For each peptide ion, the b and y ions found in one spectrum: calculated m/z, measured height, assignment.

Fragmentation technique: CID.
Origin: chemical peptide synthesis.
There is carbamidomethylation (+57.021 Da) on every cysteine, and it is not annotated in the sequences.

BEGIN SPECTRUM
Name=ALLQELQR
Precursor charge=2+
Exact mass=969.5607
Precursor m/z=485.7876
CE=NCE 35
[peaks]
175.119 68 = y1 / 185.128 202 = b2 / 273.156 3 = y4(2+) / 298.213 176 = b3
303.178 192 = y2 / 337.185 51 = y5(2+) / 393.727 999 = y6(2+) / 416.262 194 = y3
426.271 108 = b4 / 450.269 80 = y7(2+) / 545.304 488 = y4 / 555.314 99 = b5
668.398 128 = b6 / 673.363 644 = y5 / 786.447 430 = y6 / 796.456 85 = b7
899.531 1 = y7
END SPECTRUM

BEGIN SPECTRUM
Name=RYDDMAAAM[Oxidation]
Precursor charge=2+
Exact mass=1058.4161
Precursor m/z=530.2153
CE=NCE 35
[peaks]
166.053 314 = y1 / 237.090 442 = y2 / 308.127 273 = y3 / 320.172 5 = b2
341.137 1 = b5(2+) / 376.655 7 = b6(2+) / 379.165 126 = y4 / 412.174 63 = b7(2+)
435.199 14 = b3 / 447.692 110 = b8(2+) / 510.205 19 = y5 / 550.226 28 = b4
625.232 9 = y6 / 681.266 151 = b5 / 740.259 5 = y7 / 752.303 455 = b6
823.340 841 = b7 / 894.377 999 = b8 / 903.322 1 = y8
END SPECTRUM

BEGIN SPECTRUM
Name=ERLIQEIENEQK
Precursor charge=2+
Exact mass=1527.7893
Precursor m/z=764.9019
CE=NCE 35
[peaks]
275.171 206 = y2 / 286.151 77 = b2 / 385.214 3 = b6(2+) / 399.235 61 = b3
404.214 60 = y3 / 445.217 5 = y7(2+) / 506.277 36 = b8(2+) / 512.319 281 = b4
518.257 557 = y4 / 563.299 10 = b9(2+) / 622.330 48 = y10(2+) / 627.820 73 = b10(2+)
640.378 386 = b5 / 647.299 330 = y5 / 700.381 912 = y11(2+) / 760.384 32 = y6
769.420 203 = b6 / 882.504 732 = b7 / 889.426 177 = y7 / 1011.547 833 = b8
1017.485 163 = y8 / 1125.590 375 = b9 / 1130.569 48 = y9 / 1243.653 97 = y10
1254.632 999 = b10 / 1382.691 358 = b11 / 1399.754 7 = y11
END SPECTRUM

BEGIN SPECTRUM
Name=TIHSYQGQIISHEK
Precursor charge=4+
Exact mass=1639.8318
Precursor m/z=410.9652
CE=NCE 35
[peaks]
138.410 6 = y3(3+) / 147.113 112 = y1 / 167.420 9 = y4(3+) / 205.115 10 = y5(3+)
207.111 33 = y3(2+) / 215.139 86 = b2 / 220.119 11 = b4(2+) / 250.627 38 = y4(2+)
276.155 58 = y2 / 285.496 22 = y7(3+) / 301.650 47 = b5(2+) / 304.503 57 = y8(3+)
307.169 106 = y5(2+) / 347.189 88 = y9(3+) / 352.198 69 = b3 / 363.711 160 = y6(2+)
365.680 201 = b6(2+) / 394.190 411 = b7(2+) / 413.214 5 = y3 / 427.740 50 = y7(2+)
430.554 40 = y11(3+) / 439.230 53 = b4 / 456.251 999 = y8(2+) / 458.220 216 = b8(2+)
476.241 357 = y12(3+) / 500.246 622 = y4 / 513.935 173 = y13(3+) / 514.762 200 = b9(2+)
520.280 175 = y9(2+) / 571.304 23 = b10(2+) / 602.293 71 = b5 / 613.330 182 = y5
645.328 21 = y11(2+) / 683.349 5 = b12(2+) / 726.414 59 = y6 / 730.352 27 = b6
747.870 3 = b13(2+) / 770.399 8 = y13(2+) / 787.373 10 = b7 / 854.473 4 = y7
911.495 5 = y8 / 915.432 46 = b8 / 1028.516 5 = b9
END SPECTRUM

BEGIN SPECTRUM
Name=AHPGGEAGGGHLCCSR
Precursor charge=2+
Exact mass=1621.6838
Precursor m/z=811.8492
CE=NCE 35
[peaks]
262.151 1 = y2 / 306.156 1 = b3 / 363.178 1 = b4 / 396.175 1 = b10(2+)
420.199 1 = b5 / 422.182 5 = y3 / 502.213 1 = y9(2+) / 521.247 1 = b12(2+)
549.242 10 = b6 / 582.212 22 = y4 / 602.253 5 = y11(2+) / 620.279 16 = b7
630.764 11 = y12(2+) / 659.275 7 = y13(2+) / 677.300 8 = b8 / 681.277 1 = b14(2+)
695.296 14 = y5 / 707.801 999 = y14(2+) / 724.793 1 = b15(2+) / 734.322 4 = b9
776.331 14 = y15(2+) / 791.343 6 = b10 / 832.355 14 = y6 / 889.377 9 = y7
928.402 7 = b11 / 946.398 15 = y8 / 1003.420 46 = y9 / 1041.486 14 = b12
1074.457 40 = y10 / 1201.517 3 = b13 / 1203.499 4 = y11 / 1260.521 11 = y12
1317.542 19 = y13 / 1361.547 1 = b14 / 1414.595 131 = y14 / 1448.579 2 = b15
END SPECTRUM

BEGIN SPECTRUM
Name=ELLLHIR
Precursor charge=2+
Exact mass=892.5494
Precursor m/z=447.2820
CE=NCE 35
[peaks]
175.119 141 = y1 / 243.134 343 = b2 / 269.677 128 = y4(2+) / 288.203 332 = y2
326.219 488 = y5(2+) / 356.218 208 = b3 / 382.761 220 = y6(2+) / 425.262 999 = y3
469.302 46 = b4 / 538.346 738 = y4 / 606.361 94 = b5 / 651.430 700 = y5
719.445 92 = b6 / 764.514 5 = y6
END SPECTRUM